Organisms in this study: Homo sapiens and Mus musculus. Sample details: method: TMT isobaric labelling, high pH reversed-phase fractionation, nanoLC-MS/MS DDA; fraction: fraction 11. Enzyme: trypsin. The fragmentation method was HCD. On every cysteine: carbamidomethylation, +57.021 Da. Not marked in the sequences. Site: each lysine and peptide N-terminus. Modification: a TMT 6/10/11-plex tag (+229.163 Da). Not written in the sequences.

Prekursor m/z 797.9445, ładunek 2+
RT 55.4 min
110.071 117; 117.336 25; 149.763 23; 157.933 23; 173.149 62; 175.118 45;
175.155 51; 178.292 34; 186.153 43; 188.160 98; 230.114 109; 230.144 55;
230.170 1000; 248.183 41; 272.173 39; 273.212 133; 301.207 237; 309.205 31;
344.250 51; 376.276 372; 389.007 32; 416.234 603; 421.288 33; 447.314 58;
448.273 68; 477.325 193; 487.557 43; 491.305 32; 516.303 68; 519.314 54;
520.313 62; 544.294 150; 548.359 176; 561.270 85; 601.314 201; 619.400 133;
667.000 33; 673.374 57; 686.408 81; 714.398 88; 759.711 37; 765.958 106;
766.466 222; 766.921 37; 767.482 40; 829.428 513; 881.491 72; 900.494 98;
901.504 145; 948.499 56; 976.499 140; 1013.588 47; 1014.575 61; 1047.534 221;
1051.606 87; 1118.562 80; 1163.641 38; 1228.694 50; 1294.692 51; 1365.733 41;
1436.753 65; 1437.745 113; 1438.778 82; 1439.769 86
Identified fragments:
230.170	intact tag
273.212	a1
301.207	b1
376.276	y1
416.234	b2
477.325	y2
516.303	a3
544.294	b3
548.359	y3
601.314	b4
619.400	y4
686.408	a5
714.398	b5
766.466	y5
829.428	b6
881.491	y6
948.499	a7
976.499	b7
1047.534	b8
1051.606	y8
1118.562	b9
1294.692	y10
Top hit: ADQGLDFAATK
Conf.: 0.99
Modifications: only the fixed ones
Chemical formula: C65[13C]8H117N15[15N]2O22
Monoisotopic mass: 1593.8768 Da
Explained intensity: 67%
From protein: Microtubule-associated protein 2 (Map2, P20357)
Observed mass: 1593.874 Da